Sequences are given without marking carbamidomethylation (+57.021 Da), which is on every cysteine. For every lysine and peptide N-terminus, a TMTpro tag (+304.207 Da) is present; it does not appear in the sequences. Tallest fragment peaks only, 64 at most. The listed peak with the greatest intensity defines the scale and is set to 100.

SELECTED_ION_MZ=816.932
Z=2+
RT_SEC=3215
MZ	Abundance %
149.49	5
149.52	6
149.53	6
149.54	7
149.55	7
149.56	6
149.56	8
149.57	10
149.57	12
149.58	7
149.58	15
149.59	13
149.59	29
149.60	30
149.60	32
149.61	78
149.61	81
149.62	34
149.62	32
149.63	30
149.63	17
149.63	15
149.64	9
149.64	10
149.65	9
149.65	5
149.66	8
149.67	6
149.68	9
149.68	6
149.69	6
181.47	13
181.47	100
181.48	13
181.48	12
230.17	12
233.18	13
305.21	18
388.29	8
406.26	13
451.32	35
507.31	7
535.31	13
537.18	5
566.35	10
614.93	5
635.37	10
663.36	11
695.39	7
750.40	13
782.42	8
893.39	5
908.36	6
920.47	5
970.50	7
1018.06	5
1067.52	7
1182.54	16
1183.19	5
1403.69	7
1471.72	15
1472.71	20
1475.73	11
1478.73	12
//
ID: TEQSTSEDK
How sure: very strong, 99%
Calculated mass: 1631.8499 Da
Share of listed intensity explained: 18%
Backbone bonds with an ion: 8 of 8
Taxon: Mus musculus
Ions assigned: 305.21 [intact tag]; 406.26 [b1]; 451.32 [y1]; 507.31 [a2]; 535.31 [b2]; 566.35 [y2]; 635.37 [a3]; 663.36 [b3]; 695.39 [y3]; 750.40 [b4]; 782.42 [y4]; 920.47 [b6-H2O]; 970.50 [y6]; 1067.52 [b7]; 1182.54 [b8]

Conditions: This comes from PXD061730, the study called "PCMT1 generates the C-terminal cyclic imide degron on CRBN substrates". Organisms in this study: Homo sapiens and Mus musculus. Sample details: run type: fraction series; material: hippocampus; tmt channels: wild type and Crbn knockout mice (4 each); fraction: 4. The digesting enzyme was trypsin. MS/MS on Orbitrap Eclipse, fragmentation by HCD.